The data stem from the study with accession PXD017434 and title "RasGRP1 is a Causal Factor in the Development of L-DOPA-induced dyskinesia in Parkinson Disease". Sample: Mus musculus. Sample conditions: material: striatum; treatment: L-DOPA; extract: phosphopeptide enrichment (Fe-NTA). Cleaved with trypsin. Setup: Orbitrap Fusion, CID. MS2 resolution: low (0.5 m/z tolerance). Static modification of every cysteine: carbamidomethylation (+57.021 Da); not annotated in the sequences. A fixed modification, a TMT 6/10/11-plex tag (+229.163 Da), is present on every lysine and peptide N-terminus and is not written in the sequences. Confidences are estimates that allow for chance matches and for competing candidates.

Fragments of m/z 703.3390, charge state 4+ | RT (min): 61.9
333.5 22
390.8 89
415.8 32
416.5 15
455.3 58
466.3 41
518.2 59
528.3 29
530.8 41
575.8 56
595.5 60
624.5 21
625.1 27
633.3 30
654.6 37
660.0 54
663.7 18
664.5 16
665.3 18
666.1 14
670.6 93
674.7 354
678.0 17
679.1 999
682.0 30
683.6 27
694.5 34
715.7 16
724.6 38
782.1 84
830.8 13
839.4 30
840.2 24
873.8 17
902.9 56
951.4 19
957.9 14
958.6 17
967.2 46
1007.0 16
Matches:
1) LANHDEGS(+79.97)DDEEEETPKK (confidence 99%)
Precursor mass error: +0.2 ppm; Matched intensity: 65%; Backbone bonds with an ion: 11 of 17; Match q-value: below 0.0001; From protein: Coiled-coil and C2 domain-containing protein 1A (Cc2d1a, Q8K1A6); Location: 428-445; Organism: Mus musculus; Observed mass: 2809.327 Da
Peak annotations:
* 415.8 = y3^2
* 466.3 = y4^2
* 530.8 = y5^2
* 595.5 = y6^2
* 660.0 = y7^2
* 724.6 = y8^2
* 782.1 = y9^2
* 839.4 = y10^2
* 528.3 = b3
* 390.8 = b5^2
* 455.3 = b6^2
* 967.2 = y13-H3PO4^2
* 518.2 = b8-H3PO4^2
* 575.8 = b9-H3PO4^2
* 633.3 = b10-H3PO4^2
* 679.1 = precursor-H3PO4^4